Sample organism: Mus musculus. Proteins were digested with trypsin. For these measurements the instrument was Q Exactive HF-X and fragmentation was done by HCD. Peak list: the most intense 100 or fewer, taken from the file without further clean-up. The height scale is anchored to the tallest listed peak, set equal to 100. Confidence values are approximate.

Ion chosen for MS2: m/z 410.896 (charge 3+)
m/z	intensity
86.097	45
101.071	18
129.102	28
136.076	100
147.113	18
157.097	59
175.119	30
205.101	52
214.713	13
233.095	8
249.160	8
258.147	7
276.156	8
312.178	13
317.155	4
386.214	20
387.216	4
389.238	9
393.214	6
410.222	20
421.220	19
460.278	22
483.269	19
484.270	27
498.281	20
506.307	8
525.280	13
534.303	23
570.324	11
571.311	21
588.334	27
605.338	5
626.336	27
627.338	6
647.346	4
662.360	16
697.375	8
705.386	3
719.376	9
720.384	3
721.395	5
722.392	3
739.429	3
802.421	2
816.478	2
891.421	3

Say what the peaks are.
86.097 Imm-L/I, 136.076 Imm-Y, 175.119 y1, 258.147 int ASV, 276.156 y5-H2O^2, 312.178 y2, 421.220 b3, 498.281 y4, 506.307 a4, 534.303 b4, 605.338 b5, 626.336 y6, 627.338 y6 iso1, 662.360 b6, 697.375 y7, 802.421 b8-H2O

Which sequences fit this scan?
RYTIAGASVHR (99%)
Looks chimeric with: TMQALEK [z=2] - 147.113 y1, 233.095 b2, 389.238 y3, 460.278 y4, 588.334 y5, 719.376 y6